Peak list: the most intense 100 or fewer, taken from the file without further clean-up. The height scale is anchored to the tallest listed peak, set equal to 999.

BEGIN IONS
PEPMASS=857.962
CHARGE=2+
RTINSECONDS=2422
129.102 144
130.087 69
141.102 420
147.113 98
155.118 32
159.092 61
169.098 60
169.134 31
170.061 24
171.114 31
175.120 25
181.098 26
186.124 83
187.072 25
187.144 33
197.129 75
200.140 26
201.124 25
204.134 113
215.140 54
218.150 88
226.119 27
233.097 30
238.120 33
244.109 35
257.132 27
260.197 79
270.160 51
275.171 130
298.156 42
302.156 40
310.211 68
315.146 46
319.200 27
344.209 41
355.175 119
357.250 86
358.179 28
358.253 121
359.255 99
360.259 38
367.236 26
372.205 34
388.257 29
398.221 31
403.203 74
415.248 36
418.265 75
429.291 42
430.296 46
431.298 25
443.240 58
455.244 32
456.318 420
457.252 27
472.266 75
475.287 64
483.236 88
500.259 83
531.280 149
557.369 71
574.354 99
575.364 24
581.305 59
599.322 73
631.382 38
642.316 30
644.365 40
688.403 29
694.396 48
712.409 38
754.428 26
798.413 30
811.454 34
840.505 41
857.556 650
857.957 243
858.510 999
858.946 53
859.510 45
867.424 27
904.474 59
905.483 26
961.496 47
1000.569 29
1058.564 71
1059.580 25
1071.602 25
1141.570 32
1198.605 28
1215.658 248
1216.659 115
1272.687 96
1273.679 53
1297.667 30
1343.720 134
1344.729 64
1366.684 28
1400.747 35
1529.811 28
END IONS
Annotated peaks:
| m/z | ion |
|---|---|
| 147.113 | y1+ |
| 218.150 | y2+ |
| 418.265 | y4+ |
| 574.354 | y6+ |
| 904.474 | y9+ |
| 1215.658 | y12+ |
| 1343.720 | y14+ |
| 1529.811 | y15+ |
| 186.124 | b1+ |
| 372.205 | b2+ |
| 500.259 | b4+ |
| 811.454 | b7+ |
| 1141.570 | b10+ |
| 1198.605 | b11+ |
| 1297.667 | b12+ |
| 129.102 | y1-H2O+ |
| 130.087 | y1-NH3+ |
| 200.140 | y2-H2O+ |
| 201.124 | y2-NH3+ |
| 599.322 | y12-H2O++ |
| 355.175 | b2-NH3+ |
| 483.236 | b4-NH3+ |
| 1366.684 | b13-H2O+ |
| 344.209 | a2+ |
| 472.266 | a4+ |
| 857.957 | p++ |
| 226.119 | GAP internal |
| 315.146 | WGA internal |
| 159.092 | immonium W |
| 905.483 | y9+ M+1 |
| 1216.659 | y12+ M+1 |
| 1344.729 | y14+ M+1 |
Candidate peptides:
1. [+57.0215]-KWGAPTITNDGVSIAK [50%]
2. K[+57.0215]WGAPTITNDGVSIAK [25%]
The fragments leave the site open.
Neutral mass: 1713.909 Da

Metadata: The sample derives from Streptomyces peucetius subsp. caesius. Protein digestion was performed with trypsin. Setup: Q Exactive HF, HCD.